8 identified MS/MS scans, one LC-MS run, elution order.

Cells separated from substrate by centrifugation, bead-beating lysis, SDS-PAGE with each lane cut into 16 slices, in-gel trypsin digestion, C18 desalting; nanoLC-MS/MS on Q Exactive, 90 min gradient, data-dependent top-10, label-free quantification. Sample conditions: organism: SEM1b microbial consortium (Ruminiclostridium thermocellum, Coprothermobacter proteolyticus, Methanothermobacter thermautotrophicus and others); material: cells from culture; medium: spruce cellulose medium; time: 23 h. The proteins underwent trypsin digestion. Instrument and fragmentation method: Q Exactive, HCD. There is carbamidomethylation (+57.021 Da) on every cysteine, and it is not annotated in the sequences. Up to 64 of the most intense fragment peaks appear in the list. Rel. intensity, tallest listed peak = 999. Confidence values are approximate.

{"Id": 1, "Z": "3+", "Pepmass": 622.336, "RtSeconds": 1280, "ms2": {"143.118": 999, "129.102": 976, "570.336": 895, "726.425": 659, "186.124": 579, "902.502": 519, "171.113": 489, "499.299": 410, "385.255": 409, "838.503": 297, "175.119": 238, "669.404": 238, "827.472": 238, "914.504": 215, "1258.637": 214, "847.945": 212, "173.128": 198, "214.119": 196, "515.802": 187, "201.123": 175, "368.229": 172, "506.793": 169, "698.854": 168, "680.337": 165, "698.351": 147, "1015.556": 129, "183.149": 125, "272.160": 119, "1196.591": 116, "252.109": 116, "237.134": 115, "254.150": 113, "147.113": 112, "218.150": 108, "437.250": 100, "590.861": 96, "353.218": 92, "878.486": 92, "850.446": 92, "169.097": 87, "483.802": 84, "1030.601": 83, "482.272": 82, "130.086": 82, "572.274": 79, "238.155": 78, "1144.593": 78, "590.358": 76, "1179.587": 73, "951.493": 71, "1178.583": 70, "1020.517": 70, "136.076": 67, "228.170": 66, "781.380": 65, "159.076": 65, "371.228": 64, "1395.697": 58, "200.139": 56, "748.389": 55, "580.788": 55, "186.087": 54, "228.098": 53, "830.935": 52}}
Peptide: AVTVVHNETSTGVANPIR (secure, 99%)
Ions assigned: 175.119 y1 +R; 385.255 y3 +PI; 499.299 y4 +N; 570.336 y5 +A; 669.404 y6 +V; 726.425 y7 +G; 827.472 y8 +T; 914.504 y9 +S; 1015.556 y10 +T; 1144.593 y11 +E; 1258.637 y12 +N; 1395.697 y13 +H; 698.351 y13++; 847.945 y16++ +TVV; 171.113 b2 +AV; 272.160 b3 +T; 371.228 b4 +V; 850.446 b8; 951.493 b9 +T; 1196.591 b12 +STG; 368.229 y3-NH3; 482.272 y4-NH3; 254.150 b3-H2O; 353.218 b4-H2O; 1020.517 b10-H2O; 1178.583 b12-H2O; 143.118 a2; 159.076 int TG; 173.128 int VT-CO; 186.087 int AN; 201.123 int VT; 237.134 int VH; 252.109 int HN; 437.250 int TVVH; 698.854 y13++ isotope; 1179.587 b12-H2O isotope

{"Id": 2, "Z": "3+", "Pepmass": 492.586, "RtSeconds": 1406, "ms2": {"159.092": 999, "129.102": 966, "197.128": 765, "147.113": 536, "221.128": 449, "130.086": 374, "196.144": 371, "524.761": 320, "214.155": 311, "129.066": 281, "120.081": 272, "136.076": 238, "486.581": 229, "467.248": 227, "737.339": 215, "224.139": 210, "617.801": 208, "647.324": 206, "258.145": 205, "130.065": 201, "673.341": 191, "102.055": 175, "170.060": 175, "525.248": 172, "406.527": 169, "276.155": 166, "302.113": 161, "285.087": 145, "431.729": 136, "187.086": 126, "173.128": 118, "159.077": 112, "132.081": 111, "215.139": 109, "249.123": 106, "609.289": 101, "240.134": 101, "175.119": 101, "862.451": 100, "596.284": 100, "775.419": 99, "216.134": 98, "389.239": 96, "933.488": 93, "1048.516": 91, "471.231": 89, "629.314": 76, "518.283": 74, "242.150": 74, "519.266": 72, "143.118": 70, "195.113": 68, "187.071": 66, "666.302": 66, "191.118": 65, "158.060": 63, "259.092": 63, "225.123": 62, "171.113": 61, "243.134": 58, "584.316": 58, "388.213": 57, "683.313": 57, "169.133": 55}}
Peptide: QIWDASKEEIEK (secure, 99%)
Ions assigned: 147.113 y1 +K; 276.155 y2 +E; 389.239 y3 +I; 518.283 y4 +E; 647.324 y5 +E; 775.419 y6 +K; 388.213 y6++; 862.451 y7 +S; 431.729 y7++; 933.488 y8 +A; 467.248 y8++; 1048.516 y9 +D; 524.761 y9++; 617.801 y10++ +W; 242.150 b2 +QI; 129.102 y1-H2O; 130.086 y1-NH3; 258.145 y2-H2O; 629.314 y5-H2O; 609.289 y10-NH3++; 224.139 b2-H2O; 225.123 b2-NH3; 525.248 b4-H2O; 596.284 b5-H2O; 683.313 b6-H2O; 214.155 a2; 486.581 parent-H2O+++; 159.077 int AS; 187.071 int DA; 215.139 int EI-CO; 216.134 int SK; 243.134 int EI; 259.092 int EE; 302.113 int WD; 102.055 imm. E; 159.092 imm. W

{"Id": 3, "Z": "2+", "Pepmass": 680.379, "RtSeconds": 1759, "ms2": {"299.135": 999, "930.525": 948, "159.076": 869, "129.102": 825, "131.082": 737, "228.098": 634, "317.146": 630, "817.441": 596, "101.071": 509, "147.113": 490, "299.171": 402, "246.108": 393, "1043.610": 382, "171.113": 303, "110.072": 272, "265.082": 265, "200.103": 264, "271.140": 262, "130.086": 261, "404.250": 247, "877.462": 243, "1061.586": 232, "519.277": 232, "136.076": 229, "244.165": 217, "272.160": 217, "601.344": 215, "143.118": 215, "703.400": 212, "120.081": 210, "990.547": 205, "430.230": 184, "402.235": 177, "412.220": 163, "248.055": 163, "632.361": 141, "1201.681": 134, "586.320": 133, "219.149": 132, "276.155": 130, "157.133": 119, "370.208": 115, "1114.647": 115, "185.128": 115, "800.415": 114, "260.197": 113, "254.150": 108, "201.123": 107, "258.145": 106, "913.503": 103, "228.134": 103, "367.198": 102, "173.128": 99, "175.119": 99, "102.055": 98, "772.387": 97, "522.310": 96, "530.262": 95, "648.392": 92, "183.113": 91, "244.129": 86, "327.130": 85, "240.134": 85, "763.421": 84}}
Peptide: VAQALNDTSSILK (secure, 99%)
Ions assigned: 147.113 y1 +K; 260.197 y2 +L; 648.392 y6; 763.421 y7 +D; 877.462 y8 +N; 990.547 y9 +L; 1061.586 y10 +A; 171.113 b2 +VA; 299.171 b3 +Q; 370.208 b4 +A; 129.102 y1-H2O; 130.086 y1-NH3; 430.230 y8-H2O++; 586.320 y11-H2O++; 143.118 a2; 101.071 imm. Q

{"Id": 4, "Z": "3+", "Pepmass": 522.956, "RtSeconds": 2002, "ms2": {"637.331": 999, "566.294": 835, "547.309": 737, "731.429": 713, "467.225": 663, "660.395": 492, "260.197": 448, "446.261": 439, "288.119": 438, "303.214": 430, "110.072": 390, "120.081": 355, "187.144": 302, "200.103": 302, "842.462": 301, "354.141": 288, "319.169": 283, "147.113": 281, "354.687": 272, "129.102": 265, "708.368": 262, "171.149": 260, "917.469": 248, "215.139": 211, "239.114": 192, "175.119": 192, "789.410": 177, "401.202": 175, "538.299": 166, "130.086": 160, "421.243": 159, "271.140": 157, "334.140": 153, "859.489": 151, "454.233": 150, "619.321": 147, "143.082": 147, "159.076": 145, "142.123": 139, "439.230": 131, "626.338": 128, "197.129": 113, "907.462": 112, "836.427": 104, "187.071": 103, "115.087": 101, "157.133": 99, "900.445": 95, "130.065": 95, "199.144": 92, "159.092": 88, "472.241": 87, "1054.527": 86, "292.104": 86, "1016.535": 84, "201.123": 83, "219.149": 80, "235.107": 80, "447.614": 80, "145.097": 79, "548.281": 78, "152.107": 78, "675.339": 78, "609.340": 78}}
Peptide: HTDLVAAQALTGELK (secure, 99%)
Ions assigned: 147.113 y1 +K; 260.197 y2 +L; 446.261 y4 +GE; 547.309 y5 +T; 660.395 y6 +L; 731.429 y7 +A; 859.489 y8 +Q; 239.114 b2 +HT; 354.141 b3 +D; 467.225 b4 +L; 566.294 b5 +V; 637.331 b6 +A; 319.169 b6++; 708.368 b7 +A; 354.687 b7++; 836.427 b8 +Q; 907.462 b9 +A; 454.233 b9++; 129.102 y1-H2O; 130.086 y1-NH3; 842.462 y8-NH3; 421.243 y8-H2O++; 548.281 b5-H2O; 619.321 b6-H2O; 439.230 a4; 538.299 a5; 609.340 a6; 115.087 int AA-CO; 143.082 int AA; 159.076 int TG; 187.071 int GE; 200.103 int AQ; 271.140 int AAQ; 288.119 int TGE; 110.072 imm. H
Probably co-isolated: LTADFVQEELDKR [z=3] - 175.119 y1; 215.139 b2; 303.214 y2; 401.202 b4; 789.410 y6; 917.469 y7; 1016.535 y8

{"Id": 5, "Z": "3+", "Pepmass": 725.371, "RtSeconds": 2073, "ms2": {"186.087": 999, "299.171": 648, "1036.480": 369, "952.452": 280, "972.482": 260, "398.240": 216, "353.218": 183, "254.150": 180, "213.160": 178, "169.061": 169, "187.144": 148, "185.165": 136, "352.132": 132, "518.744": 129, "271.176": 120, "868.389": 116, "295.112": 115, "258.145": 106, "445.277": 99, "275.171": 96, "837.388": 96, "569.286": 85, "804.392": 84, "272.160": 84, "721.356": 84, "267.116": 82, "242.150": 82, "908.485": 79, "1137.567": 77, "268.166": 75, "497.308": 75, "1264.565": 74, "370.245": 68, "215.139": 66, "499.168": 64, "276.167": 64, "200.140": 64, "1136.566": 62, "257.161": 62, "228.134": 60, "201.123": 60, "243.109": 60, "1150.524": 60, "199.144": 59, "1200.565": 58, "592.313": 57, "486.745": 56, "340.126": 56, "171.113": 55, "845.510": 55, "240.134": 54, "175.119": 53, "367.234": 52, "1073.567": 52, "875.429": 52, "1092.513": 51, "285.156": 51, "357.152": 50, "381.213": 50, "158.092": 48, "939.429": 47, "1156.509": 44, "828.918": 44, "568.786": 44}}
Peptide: ANIVVATIQNNPAM(+15.99)EM(+15.99)GIQK (secure, 99%)
Ions assigned: 275.171 y2 +QK; 445.277 y4 +GI; 592.313 y5 +M(+15.99); 721.356 y6 +E; 868.389 y7 +M(+15.99); 939.429 y8 +A; 1036.480 y9 +P; 518.744 y9++; 1150.524 y10 +N; 1264.565 y11 +N; 186.087 b2 +AN; 299.171 b3 +I; 398.240 b4 +V; 497.308 b5 +V; 257.161 y2-H2O; 258.145 y2-NH3; 370.245 y3-H2O; 804.392 y7-CH4SO; 875.429 y8-CH4SO; 972.482 y9-CH4SO; 486.745 y9-CH4SO++; 1200.565 y11-CH4SO; 169.061 b2-NH3; 381.213 b4-NH3; 158.092 a2; 271.176 a3; 171.113 int VA; 185.165 int IV-CO; 187.144 int TI-CO; 199.144 int VV; 200.140 int NI-CO; 213.160 int IV; 215.139 int TI; 228.134 int NI; 242.150 int IQ; 243.109 int QN; 254.150 int VAT-H2O; 272.160 int VAT; 357.152 int QNN

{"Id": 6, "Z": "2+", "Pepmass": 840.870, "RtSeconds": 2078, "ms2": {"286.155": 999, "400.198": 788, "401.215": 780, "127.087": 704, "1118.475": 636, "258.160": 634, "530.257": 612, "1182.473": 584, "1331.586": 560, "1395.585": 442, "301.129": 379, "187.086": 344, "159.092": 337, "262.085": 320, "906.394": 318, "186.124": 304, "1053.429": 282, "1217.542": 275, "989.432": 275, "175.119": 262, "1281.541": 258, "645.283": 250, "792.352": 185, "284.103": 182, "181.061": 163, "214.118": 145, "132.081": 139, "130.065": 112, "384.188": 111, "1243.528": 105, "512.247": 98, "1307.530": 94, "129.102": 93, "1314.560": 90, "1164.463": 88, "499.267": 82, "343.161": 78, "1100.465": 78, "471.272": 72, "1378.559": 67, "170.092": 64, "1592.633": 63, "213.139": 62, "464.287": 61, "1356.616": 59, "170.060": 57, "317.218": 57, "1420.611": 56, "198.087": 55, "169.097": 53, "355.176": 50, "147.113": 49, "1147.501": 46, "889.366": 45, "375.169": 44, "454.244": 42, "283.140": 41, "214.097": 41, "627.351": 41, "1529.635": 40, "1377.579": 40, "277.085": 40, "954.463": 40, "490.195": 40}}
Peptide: VWNVEM(+15.99)NFDEPER (secure, 99%)
Ions assigned: 175.119 y1 +R; 401.215 y3 +PE; 530.257 y4 +E; 645.283 y5 +D; 792.352 y6 +F; 906.394 y7 +N; 1053.429 y8 +M(+15.99); 1182.473 y9 +E; 1281.541 y10 +V; 1395.585 y11 +N; 286.155 b2 +VW; 400.198 b3 +N; 499.267 b4 +V; 1377.579 b11; 384.188 y3-NH3; 512.247 y4-H2O; 889.366 y7-NH3; 989.432 y8-CH4SO; 1118.475 y9-CH4SO; 1164.463 y9-H2O; 1217.542 y10-CH4SO; 1331.586 y11-CH4SO; 1378.559 y11-NH3; 258.160 a2; 471.272 a4; 186.124 int NV-CO; 214.118 int NV; 262.085 int M(+15.99)N; 277.085 int EM(+15.99); 301.129 int WN; 343.161 int NVE; 490.195 int NVEM(+15.99); 159.092 imm. W

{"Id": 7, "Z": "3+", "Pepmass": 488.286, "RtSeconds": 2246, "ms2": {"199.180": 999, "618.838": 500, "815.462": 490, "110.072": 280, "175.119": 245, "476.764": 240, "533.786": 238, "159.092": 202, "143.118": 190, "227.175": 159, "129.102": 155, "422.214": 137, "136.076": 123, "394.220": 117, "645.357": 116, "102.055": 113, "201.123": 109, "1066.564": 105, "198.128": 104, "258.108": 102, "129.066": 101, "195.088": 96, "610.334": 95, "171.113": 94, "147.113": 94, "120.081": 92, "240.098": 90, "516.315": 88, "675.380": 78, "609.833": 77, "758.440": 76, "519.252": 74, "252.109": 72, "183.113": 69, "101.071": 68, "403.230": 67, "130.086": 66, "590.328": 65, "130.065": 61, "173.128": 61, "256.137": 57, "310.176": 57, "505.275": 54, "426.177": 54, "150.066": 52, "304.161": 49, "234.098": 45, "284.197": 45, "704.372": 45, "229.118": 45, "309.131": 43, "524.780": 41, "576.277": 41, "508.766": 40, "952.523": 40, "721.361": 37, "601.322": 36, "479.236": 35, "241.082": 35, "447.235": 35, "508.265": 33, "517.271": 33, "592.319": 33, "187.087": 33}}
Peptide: LIGLGGHGLEIVER (secure, 99%)
Ions assigned: 175.119 y1 +R; 304.161 y2 +E; 403.230 y3 +V; 516.315 y4 +I; 645.357 y5 +E; 758.440 y6 +L; 815.462 y7 +G; 952.523 y8 +H; 476.764 y8++; 505.275 y9++ +G; 1066.564 y10 +G; 533.786 y10++; 590.328 y11++ +L; 618.838 y12++ +G; 675.380 y13++ +I; 227.175 b2 +LI; 284.197 b3 +G; 524.780 y10-H2O++; 609.833 y12-H2O++; 199.180 a2; 143.118 int IG-CO; 171.113 int IG; 195.088 int GH; 201.123 int VE-CO; 229.118 int VE; 252.109 int GGH; 309.131 int GGHG; 102.055 imm. E; 110.072 imm. H; 610.334 y12-H2O++ isotope

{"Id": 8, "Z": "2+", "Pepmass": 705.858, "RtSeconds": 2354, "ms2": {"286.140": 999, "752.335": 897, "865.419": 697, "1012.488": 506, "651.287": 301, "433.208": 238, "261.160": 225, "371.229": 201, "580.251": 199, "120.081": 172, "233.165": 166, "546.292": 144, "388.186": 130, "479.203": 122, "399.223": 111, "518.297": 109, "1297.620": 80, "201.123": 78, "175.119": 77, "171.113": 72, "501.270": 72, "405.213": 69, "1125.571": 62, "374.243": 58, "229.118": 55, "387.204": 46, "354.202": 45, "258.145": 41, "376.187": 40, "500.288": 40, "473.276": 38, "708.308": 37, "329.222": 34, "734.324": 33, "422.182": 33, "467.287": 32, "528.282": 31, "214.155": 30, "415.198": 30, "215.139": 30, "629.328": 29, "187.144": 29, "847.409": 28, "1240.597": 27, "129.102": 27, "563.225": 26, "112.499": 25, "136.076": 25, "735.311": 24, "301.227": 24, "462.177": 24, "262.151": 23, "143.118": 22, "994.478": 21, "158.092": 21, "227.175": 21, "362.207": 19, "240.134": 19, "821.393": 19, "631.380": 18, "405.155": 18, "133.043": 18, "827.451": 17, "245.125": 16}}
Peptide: IGDLFITATGCSR (secure, 99%)
Ions assigned: 175.119 y1 +R; 262.151 y2 +S; 422.182 y3 +C; 479.203 y4 +G; 580.251 y5 +T; 651.287 y6 +A; 752.335 y7 +T; 865.419 y8 +I; 1012.488 y9 +F; 1125.571 y10 +L; 1240.597 y11 +D; 1297.620 y12 +G; 171.113 b2 +IG; 286.140 b3 +D; 399.223 b4 +L; 546.292 b5 +F; 158.092 y1-NH3; 245.125 y2-NH3; 405.155 y3-NH3; 462.177 y4-NH3; 563.225 y5-NH3; 734.324 y7-H2O; 735.311 y7-NH3; 847.409 y8-H2O; 994.478 y9-H2O; 528.282 b5-H2O; 143.118 a2; 258.145 a3; 371.229 a4; 518.297 a5; 187.144 int IT-CO; 201.123 int DL-CO; 215.139 int IT; 229.118 int DL; 233.165 int LF-CO; 261.160 int LF; 362.207 int FIT; 374.243 int LFI; 376.187 int DLF; 433.208 int GDLF; 120.081 imm. F; 133.043 imm. C(cam)